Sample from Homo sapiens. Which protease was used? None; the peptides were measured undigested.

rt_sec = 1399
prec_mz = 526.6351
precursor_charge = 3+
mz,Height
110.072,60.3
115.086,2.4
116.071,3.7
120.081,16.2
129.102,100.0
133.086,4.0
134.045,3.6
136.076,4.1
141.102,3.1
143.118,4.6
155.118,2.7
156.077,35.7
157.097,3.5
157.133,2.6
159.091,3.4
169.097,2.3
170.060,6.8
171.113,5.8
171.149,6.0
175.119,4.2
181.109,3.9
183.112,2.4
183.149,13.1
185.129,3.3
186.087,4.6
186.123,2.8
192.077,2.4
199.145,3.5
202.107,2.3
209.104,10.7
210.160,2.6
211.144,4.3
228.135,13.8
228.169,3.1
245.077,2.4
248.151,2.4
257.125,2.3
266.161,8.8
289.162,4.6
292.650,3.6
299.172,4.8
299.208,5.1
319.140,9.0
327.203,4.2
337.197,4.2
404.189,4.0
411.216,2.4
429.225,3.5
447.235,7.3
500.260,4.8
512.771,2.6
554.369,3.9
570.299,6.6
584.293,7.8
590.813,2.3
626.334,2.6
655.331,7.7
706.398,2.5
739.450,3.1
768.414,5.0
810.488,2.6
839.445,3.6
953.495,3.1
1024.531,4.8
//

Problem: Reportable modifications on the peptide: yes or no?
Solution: The answer is no.

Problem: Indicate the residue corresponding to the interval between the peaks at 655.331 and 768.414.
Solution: gap=113.083; residue=leucine or isoleucine (L/I); residue mass=113.084

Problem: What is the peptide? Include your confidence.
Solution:
#1 KVVAGVANALAHKYH [very high]

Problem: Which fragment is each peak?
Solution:
immonium H 110.072
immonium Y 136.076
b3-H2O²⁺ 155.118
y1 156.077
b2-H2O 210.160
b2-NH3 211.144
internal VAG 228.135
b2 228.169
internal ANA 257.125
y4²⁺ 292.650
internal NAL 299.172
y2 319.140
internal VVAG 327.203
internal AHK 337.197
y3-H2O 429.225
y3 447.235
internal AHKY 500.260
y9²⁺ 512.771
b6 554.369
y4 584.293
y11²⁺ 590.813
y12²⁺ 626.334
y5 655.331
b8 739.450
y6 768.414
b9 810.488
y7 839.445
y8 953.495
y9 1024.531

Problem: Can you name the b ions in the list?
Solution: b2, b6, b8 and b9.

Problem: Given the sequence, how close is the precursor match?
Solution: The calculated value is m/z 526.6352, and the resulting error is -0.2 ppm.

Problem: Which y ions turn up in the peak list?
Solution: y1, y2, y3, y4, y5, y6, y7, y8, y9, y11 and y12.